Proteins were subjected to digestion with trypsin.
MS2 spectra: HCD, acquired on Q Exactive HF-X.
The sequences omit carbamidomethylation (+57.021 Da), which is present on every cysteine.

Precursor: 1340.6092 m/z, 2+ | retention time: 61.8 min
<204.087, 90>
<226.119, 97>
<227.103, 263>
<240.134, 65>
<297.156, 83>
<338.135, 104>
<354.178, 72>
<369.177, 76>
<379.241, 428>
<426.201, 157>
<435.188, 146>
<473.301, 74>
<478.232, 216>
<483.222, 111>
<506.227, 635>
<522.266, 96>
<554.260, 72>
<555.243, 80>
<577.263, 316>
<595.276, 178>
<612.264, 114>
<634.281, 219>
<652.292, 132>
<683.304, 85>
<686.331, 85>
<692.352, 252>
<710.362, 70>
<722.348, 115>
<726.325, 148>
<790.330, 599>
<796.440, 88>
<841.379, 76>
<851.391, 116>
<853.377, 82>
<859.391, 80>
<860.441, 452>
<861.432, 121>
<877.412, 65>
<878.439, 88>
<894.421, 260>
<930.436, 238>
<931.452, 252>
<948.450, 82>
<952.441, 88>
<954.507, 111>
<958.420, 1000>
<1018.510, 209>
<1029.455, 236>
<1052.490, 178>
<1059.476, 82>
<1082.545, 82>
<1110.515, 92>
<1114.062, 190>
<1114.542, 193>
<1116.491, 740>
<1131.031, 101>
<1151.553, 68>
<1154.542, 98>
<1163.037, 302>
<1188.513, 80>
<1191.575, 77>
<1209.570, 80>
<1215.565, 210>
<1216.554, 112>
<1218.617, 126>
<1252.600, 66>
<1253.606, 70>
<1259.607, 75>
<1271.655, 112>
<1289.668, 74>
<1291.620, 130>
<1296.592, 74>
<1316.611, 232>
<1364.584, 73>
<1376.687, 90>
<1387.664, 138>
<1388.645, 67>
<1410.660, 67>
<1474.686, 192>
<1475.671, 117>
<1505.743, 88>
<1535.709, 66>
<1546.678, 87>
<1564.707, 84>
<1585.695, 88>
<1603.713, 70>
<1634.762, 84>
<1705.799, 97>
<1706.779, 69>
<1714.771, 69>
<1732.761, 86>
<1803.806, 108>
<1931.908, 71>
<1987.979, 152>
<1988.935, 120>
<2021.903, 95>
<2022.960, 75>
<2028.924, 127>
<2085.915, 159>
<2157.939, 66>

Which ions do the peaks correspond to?
- y3 +PTR[+6.0201], 379.24
- y6 +PM[+15.9949]S[+79.9663], 790.33
- y8 +PA, 958.42
- y9 +A, 1029.46
- y10 +S, 1116.49
- y11 +V, 1215.57
- y12 +T, 1316.61
- y13 +A, 1387.66
- y14 +S, 1474.69
- y15 +E, 1603.71
- y16 +E, 1732.76
- y17 +A, 1803.81
- y19 +PQ, 2028.92
- y20 +G, 2085.92
- y23^2 +PAA, 1163.04
- b2 +EP, 227.10
- b6, 595.28
- b7 +G, 652.29
- b9 +PQ, 877.41
- b10 +A, 948.45
- b14, 1364.58
- b16 +TV, 1564.71
- y6-H3PO4, 692.35
- y8-H3PO4, 860.44
- y8-CH4SO, 894.42
- y10-H3PO4, 1018.51
- y10-CH4SO, 1052.49
- y12-H3PO4, 1218.62
- y13-H3PO4, 1289.67
- y14-H3PO4, 1376.69
- y15-H3PO4, 1505.74
- y15-H2O, 1585.70
- y16-H3PO4, 1634.76
- y16-H2O, 1714.77
- y17-H3PO4, 1705.80
- y20-H3PO4, 1987.98
- y23-H3PO4^2, 1114.06
- y23-CH4SO^2, 1131.03
- y23-NH3^2, 1154.54
- b3-H2O, 338.14
- b4-H2O, 435.19
- b5-H2O, 506.23
- b6-H2O, 577.26
- b7-H2O, 634.28
- b9-H2O, 859.39
- b10-H2O, 930.44
- b11-H2O, 1059.48
- b12-H2O, 1188.51
- precursor-H3PO4^2, 1291.62
- int. PQ, 226.12
- int. PAA, 240.13
- int. PQA, 297.16
- int. AGPQ, 354.18
- int. EPAA, 369.18
- int. PQAE, 426.20
- int. PAAGPQ, 522.27
- int. PQAEE, 555.24

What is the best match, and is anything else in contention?
EPEPAAGPQAEESATVSAPAPM[+15.9949]S[+79.9663]PTR[+6.0201]
Probability: 0.99

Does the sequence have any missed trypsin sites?
The peptide contains none.